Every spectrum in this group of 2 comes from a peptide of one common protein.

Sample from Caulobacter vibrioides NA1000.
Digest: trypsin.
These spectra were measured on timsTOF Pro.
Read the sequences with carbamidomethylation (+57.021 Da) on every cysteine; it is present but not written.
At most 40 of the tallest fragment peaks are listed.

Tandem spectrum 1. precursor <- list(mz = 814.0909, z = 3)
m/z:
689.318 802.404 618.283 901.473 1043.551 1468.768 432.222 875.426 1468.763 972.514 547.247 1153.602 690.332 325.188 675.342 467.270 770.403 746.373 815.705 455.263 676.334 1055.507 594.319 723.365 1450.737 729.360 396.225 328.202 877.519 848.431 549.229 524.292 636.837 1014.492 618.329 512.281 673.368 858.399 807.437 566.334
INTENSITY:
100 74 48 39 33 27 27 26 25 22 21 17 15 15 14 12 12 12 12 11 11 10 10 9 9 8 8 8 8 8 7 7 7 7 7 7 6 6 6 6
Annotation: 325.188 internal-PVQ, 396.225 internal-PVQA, 432.222 y4, 455.263 b5, 512.281 b6, 547.247 y5, 566.334 internal-PVQAAV, 618.283 y6, 675.342 b7, 689.318 y7, 729.360 b8-17, 746.373 b8, 802.404 y8, 858.399 b9-17, 875.426 b9, 901.473 y9, 972.514 y10, 1043.551 y11, 1055.507 b11-18, 1153.602 y12-18, 1450.737 b15-18, 1468.763 b15, 1468.768 y15
Assignment: ALAAQGYAEPTPVQAAVLAADAADR
Estimated probability: 99%
Other possibilities: -

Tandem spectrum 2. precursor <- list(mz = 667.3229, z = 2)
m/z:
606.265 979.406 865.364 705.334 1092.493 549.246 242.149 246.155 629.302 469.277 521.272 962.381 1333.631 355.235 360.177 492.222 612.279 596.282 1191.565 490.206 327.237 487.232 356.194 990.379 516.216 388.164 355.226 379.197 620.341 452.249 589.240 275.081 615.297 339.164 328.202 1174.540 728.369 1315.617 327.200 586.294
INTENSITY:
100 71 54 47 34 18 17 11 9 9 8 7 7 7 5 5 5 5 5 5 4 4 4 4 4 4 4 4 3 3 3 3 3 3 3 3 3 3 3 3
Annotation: 242.149 b3, 246.155 y2, 275.081 internal-NC, 327.200 internal-VIN, 327.237 a4, 355.235 b4, 388.164 internal-INC, 452.249 b5-17, 469.277 b5, 487.232 internal-VINC, 490.206 y9^2+, 492.222 y4, 549.246 y5, 589.240 y6-17, 596.282 y11^2+, 606.265 y6, 612.279 b6-17, 629.302 b6, 705.334 y7, 728.369 b7, 865.364 y8, 962.381 y9-17, 979.406 y9, 1092.493 y10, 1174.540 y11-17, 1191.565 y11, 1333.631 precursor
Assignment: AAVINCVGGMDAR
Estimated probability: 99%
Other possibilities: -

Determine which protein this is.
DEAD-box RNA helicase-like protein (CCNA_01546, A0A0H3C896).

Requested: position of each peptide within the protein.
ALAAQGYAEPTPVQAAVLAADAADR (13-37), AAVINCVGGMDAR (102-114).

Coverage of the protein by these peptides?
The sequence coverage is 38 of 741 residues, equal to 5%.